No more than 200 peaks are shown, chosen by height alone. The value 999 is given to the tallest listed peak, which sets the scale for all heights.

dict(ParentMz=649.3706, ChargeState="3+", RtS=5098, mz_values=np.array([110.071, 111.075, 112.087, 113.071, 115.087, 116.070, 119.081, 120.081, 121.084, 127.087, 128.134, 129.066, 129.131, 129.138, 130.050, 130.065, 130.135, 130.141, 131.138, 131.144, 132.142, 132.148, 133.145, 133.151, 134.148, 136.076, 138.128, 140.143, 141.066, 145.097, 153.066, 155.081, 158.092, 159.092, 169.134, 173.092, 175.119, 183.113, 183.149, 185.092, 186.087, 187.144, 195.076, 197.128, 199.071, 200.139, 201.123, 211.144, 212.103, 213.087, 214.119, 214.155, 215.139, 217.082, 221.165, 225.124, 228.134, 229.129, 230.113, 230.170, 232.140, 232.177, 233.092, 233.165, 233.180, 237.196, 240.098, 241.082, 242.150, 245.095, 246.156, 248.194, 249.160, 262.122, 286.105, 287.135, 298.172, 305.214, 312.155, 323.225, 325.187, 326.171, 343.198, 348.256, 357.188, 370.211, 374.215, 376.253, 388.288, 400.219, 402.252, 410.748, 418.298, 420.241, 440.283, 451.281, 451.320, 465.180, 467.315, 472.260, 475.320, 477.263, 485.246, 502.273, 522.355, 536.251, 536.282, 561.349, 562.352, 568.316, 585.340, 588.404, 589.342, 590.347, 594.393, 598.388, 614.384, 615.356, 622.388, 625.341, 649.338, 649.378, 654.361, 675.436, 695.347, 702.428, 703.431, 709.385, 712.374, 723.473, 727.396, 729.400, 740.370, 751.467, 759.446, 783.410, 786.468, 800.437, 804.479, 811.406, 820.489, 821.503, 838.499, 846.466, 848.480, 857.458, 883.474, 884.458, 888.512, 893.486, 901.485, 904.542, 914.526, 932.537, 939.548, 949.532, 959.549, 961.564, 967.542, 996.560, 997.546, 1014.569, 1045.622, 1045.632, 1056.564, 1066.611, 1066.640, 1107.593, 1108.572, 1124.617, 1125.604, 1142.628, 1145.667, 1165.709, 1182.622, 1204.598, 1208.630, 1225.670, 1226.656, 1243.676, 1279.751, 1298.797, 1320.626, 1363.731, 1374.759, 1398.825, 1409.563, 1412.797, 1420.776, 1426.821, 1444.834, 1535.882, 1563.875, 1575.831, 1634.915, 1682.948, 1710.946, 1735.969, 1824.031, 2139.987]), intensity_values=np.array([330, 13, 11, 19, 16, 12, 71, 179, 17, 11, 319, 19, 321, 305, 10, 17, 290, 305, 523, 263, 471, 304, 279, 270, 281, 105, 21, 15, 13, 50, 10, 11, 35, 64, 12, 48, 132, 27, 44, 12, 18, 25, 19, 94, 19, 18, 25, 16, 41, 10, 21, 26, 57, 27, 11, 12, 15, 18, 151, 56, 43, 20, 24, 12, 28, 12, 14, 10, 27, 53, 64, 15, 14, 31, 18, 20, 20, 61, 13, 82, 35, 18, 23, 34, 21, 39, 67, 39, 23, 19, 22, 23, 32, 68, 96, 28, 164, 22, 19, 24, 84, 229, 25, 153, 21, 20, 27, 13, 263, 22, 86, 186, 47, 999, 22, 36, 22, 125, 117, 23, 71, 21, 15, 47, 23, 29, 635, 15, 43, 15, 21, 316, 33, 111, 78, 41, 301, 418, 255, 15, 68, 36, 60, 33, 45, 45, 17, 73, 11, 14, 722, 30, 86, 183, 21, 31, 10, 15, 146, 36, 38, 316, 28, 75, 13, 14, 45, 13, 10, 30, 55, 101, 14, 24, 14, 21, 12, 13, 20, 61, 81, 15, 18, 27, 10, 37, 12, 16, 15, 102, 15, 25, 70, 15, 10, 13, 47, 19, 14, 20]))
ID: [TMTpro]-DGIITQLTANLQQAR - secure
Modifications: a TMTpro tag on the N-terminus; Theoretical neutral mass: 1945.0917 Da; Error: -0.9 ppm; Share of listed intensity explained: 70%; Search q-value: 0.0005; From protein: A-kinase anchoring protein 9 (Akap9, A0A0G2K548); Species: Rattus norvegicus; Observed mass: 1945.090 Da; Order not fixed by the main ion series: none
Identified fragments:
  175.119 y1
  246.156 y2
  374.215 y3
  502.273 y4
  615.356 y5
  729.400 y6
  800.437 y7
  901.485 y8
  1014.569 y9
  1142.628 y10
  1243.676 y11
  420.241 b1
  477.263 b2
  590.347 b3
  703.431 b4
  804.479 b5
  932.537 b6
  1045.622 b7
  1444.834 b11
  158.092 y1-17
  229.129 y2-17
  357.188 y3-17
  485.246 y4-17
  712.374 y6-17
  783.410 y7-17
  883.474 y8-18
  884.458 y8-17
  996.560 y9-18
  997.546 y9-17
  1124.617 y10-18
  1125.604 y10-17
  1225.670 y11-18
  1226.656 y11-17
  786.468 b5-18
  914.526 b6-18
  1426.821 b11-18
  1682.948 b13-18
  562.352 a3
  675.436 a4
  904.542 a6
  145.097 TA-28 internal
  155.081 TA-18 internal
  173.092 TA internal
  186.087 AN internal
  187.144 IT-28 internal
  197.128 IT-18 internal
  200.139 NL-28 internal
  212.103 TQ-18 internal
  214.155 QL-28 internal
  215.139 IT internal
  228.134 NL internal
  230.113 TQ internal
  242.150 QL internal
  287.135 TAN internal
  325.187 ITQ-18 internal
  343.198 ITQ internal
  370.211 LQQ internal
  400.219 LTAN internal
  112.087 imm R-17
  305.214 whole tag
  128.134 reporter ion
  129.131 reporter ion
  129.138 reporter ion
  130.135 reporter ion
  130.141 reporter ion
  131.138 reporter ion
  131.144 reporter ion
  132.142 reporter ion
  132.148 reporter ion
  133.145 reporter ion
  133.151 reporter ion
  134.148 reporter ion

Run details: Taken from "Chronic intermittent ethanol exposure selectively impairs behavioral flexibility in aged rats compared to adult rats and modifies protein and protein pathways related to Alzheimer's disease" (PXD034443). Source organism: Rattus norvegicus. The enzyme used for digestion was trypsin. Run on Q Exactive HF.